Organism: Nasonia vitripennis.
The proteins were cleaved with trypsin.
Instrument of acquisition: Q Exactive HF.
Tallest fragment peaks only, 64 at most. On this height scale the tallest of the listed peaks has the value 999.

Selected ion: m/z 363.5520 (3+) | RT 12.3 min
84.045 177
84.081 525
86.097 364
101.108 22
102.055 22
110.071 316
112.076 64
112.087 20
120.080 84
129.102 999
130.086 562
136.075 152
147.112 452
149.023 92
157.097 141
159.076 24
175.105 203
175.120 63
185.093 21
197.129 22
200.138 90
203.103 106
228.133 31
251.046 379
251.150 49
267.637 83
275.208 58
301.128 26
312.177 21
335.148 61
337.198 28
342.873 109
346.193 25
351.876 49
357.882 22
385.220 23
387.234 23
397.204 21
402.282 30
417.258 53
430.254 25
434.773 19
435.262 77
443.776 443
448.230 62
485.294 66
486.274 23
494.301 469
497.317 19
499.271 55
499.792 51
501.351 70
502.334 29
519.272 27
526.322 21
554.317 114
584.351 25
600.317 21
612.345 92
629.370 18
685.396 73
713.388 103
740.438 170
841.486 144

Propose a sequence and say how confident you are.
TTLRDNLKK, firm

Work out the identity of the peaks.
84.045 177 n/a
84.081 525 imm(K-17)
86.097 364 imm(L/I)
101.108 22 imm(K)
102.055 22 n/a
110.071 316 n/a
112.076 64 n/a
112.087 20 imm(R-17)
120.080 84 n/a
129.102 999 y1-18
130.086 562 y1-17
136.075 152 n/a
147.112 452 y1
149.023 92 n/a
157.097 141 n/a
159.076 24 n/a
175.105 203 a2
175.120 63 n/a
185.093 21 b2-18
197.129 22 n/a
200.138 90 n/a
203.103 106 b2
228.133 31 b4-17^2
251.046 379 n/a
251.150 49 n/a
267.637 83 n/a
275.208 58 y2
301.128 26 n/a
312.177 21 n/a
335.148 61 n/a
337.198 28 n/a
342.873 109 n/a
346.193 25 n/a
351.876 49 n/a
357.882 22 n/a
385.220 23 LRD internal
387.234 23 y6^2
397.204 21 n/a
402.282 30 n/a
417.258 53 n/a
430.254 25 n/a
434.773 19 y7-18^2
435.262 77 y7-17^2
443.776 443 y7^2
448.230 62 n/a
485.294 66 y8-18^2
486.274 23 n/a
494.301 469 y8^2
497.317 19 n/a
499.271 55 n/a
499.792 51 n/a
501.351 70 n/a
502.334 29 y4
519.272 27 n/a
526.322 21 n/a
554.317 114 n/a
584.351 25 n/a
600.317 21 n/a
612.345 92 n/a
629.370 18 n/a
685.396 73 n/a
713.388 103 n/a
740.438 170 n/a
841.486 144 n/a